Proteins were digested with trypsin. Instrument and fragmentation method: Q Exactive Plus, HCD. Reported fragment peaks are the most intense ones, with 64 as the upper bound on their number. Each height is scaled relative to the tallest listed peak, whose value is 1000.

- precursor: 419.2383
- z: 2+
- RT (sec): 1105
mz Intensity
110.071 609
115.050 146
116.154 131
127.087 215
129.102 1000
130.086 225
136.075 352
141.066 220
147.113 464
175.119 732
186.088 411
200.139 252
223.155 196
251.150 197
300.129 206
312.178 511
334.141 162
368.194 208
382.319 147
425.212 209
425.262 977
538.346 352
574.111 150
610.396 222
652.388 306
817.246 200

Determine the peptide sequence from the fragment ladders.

From precursor m/z 419.2383 and charge 2+, the neutral mass comes to 836.462 Da.

y-ion ladder, read starting at the C-terminus, from H2O plus a proton (19.018):
y1 175.119: +156.101 = R
y2 312.178: +137.059 = H
y3 425.262: +113.084 = L/I
y4 538.346: +113.084 = L/I
y5 652.388: +114.042 = N
Between the last y ion and the whole peptide (MH+): 185.08 = maybe A + N, or G + Q; order not shown

Reading from the N-terminal end, the b series starts at a proton (1.007):
b2 186.088: +185.081 = maybe A + N, or G + Q; order not shown
b3 300.129: +114.041 = N

Reading, N- to C-terminus: <gap 185.081>NLLHR (unresolved stretches are given as masses). L is written for L/I.

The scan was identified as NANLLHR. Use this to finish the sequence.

185.081: NA, 185.080 by calculation
The peptide's calculated mass is 836.462 Da.

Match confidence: very strong, 98%
Peak annotations:
* 175.119 = y1
* 312.178 = y2
* 425.262 = y3
* 538.346 = y4
* 652.388 = y5
* 186.088 = b2
* 300.129 = b3
* 223.155 = int(LH-CO)
* 251.150 = int(LH)
* 110.071 = imm. H